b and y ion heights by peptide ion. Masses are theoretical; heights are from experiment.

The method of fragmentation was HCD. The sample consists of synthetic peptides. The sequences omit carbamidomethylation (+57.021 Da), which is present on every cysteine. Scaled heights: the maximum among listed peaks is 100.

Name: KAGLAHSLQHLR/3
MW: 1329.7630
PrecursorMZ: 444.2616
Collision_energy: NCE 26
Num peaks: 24
175.119 11 y1
200.139 4 b2
213.135 1 y3^2
288.203 5 y2
289.674 9 b6^2
333.190 8 b7^2
377.222 10 y6^2
389.732 1 b8^2
425.262 15 y3
441.282 7 b5
445.751 19 y7^2
453.761 3 b9^2
481.270 13 y8^2
522.291 2 b10^2
537.812 4 y9^2
553.320 24 y4
566.323 49 y10^2
578.341 5 b6
601.841 100 y11^2
665.373 1 b7
666.405 15 y5
753.437 30 y6
890.495 7 y7
961.533 1 y8

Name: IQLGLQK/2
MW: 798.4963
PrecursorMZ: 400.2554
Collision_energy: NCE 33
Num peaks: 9
147.113 21 y1
242.150 72 b2
275.171 40 y2
355.234 2 b3
388.255 17 y3
412.255 25 b4
445.277 68 y4
558.361 100 y5
686.420 32 y6

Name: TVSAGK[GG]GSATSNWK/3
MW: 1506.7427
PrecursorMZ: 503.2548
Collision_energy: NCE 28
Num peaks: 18
147.113 6 y1
201.123 48 b2
288.155 3 b3
333.192 6 y2
447.235 4 y3
531.265 2 b11^2
534.267 16 y4
546.775 16 y9^2
575.286 46 y10^2
610.805 11 y11^2
635.315 24 y5
654.321 100 y12^2
703.855 5 y13^2
706.352 17 y6
793.384 16 y7
850.405 67 y8
1092.543 2 y9
1149.565 6 y10

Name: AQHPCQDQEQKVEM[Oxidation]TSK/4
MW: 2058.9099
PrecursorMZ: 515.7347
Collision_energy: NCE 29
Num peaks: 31
147.113 26 y1
200.103 13 b2
234.145 8 y2
297.626 10 b5^2
306.139 36 y5^2
335.193 10 y3
337.162 71 b3
361.656 25 b6^2
419.169 35 b7^2
419.721 10 y7^2
482.228 14 y4
483.750 30 y8^2
548.271 54 y9^2
575.259 100 y14^3
594.245 27 b5
611.271 41 y5
612.300 49 y10^2
620.945 33 y15^3
638.609 7 b16^3
663.632 6 y16^3
669.814 85 y11^2
710.339 41 y6
722.304 20 b6
725.331 16 b12^2
733.843 12 y12^2
813.859 7 y13^2
837.331 15 b7
838.434 12 y7
862.385 33 y14^2
863.370 12 b14^2
965.389 8 b8

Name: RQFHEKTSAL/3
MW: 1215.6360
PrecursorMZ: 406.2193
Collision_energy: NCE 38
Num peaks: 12
132.102 97 y1
203.139 13 y2
285.167 42 b2
349.672 29 b5^2
413.720 21 b6^2
432.235 83 b3
464.243 9 b7^2
507.759 3 b8^2
519.314 2 y5
569.294 100 b4
698.337 92 b5
826.432 12 b6